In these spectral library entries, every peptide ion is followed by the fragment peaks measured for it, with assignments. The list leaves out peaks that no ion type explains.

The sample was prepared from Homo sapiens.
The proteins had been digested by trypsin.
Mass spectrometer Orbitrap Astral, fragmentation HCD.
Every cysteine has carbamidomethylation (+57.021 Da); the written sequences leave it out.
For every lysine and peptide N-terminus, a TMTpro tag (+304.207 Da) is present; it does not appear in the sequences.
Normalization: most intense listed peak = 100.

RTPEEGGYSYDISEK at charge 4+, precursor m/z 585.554
136.075 34 immonium Y
189.087 8 SE-28 internal
201.123 10 IS internal
217.081 6 SE internal
279.097 5 YD internal
281.678 6 y2-18^2
366.131 3 SYD internal
433.309 5 y1-18
451.320 51 y1
562.354 5 b2
580.364 20 y2
597.806 24 b8^2
632.318 13 b9-18^2
641.322 35 b9^2
667.393 34 y3
713.849 4 b10-18^2
722.853 9 b10^2
771.361 5 b11-18^2
780.366 100 b11^2
871.421 6 b13-18^2
Chance of being right: 99%

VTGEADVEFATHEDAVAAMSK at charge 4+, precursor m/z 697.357
110.071 30 immonium H
120.080 14 immonium F
326.194 8 y3-18^2
404.284 14 b1
451.322 56 y1
505.328 16 b2
538.350 99 y2
669.390 34 y3
691.393 12 b4
845.914 23 b13^2
877.455 54 b6
894.418 13 b14-18^2
903.428 84 b14^2
938.950 100 b15^2
988.475 24 b16^2
1023.995 26 b17^2
1059.522 13 b18^2
1105.568 18 b8
1424.718 12 b11
Chance of being right: 90%

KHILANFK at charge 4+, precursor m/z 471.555
110.071 7 immonium H
120.080 12 immonium F
292.196 15 b2^3
299.696 3 y2^2
305.214 8 cleaved tag
329.890 6 b3^3
369.260 12 b1^2
437.790 100 b2^2
451.319 20 y1
494.332 12 b3^2
550.876 6 b4^2
586.390 7 b5^2
598.388 10 y2
695.406 4 y3-17
712.429 5 y3
783.462 6 y4
Chance of being right: 99%

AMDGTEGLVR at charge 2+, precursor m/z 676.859
112.087 4 immonium R-17
158.092 7 y1-17
175.118 41 y1
257.159 9 y2-17
274.103 3 DGT internal
274.187 4 y2
305.214 6 cleaved tag
348.256 4 a1
376.249 13 b1
387.270 2 y3
427.267 3 y4-17
444.291 39 y4
507.289 8 b2
573.339 2 y5
622.318 19 b3
674.378 3 y6
679.339 3 b4
713.388 4 y7-18
731.403 100 y7
762.384 4 b5-18
780.391 7 b5
829.406 4 y8-17
846.428 8 y8
909.432 7 b6
948.439 4 b7-18
966.452 23 b7
977.470 8 y9
1051.541 2 a8
1079.537 9 b8
1178.584 8 b9
Chance of being right: 99%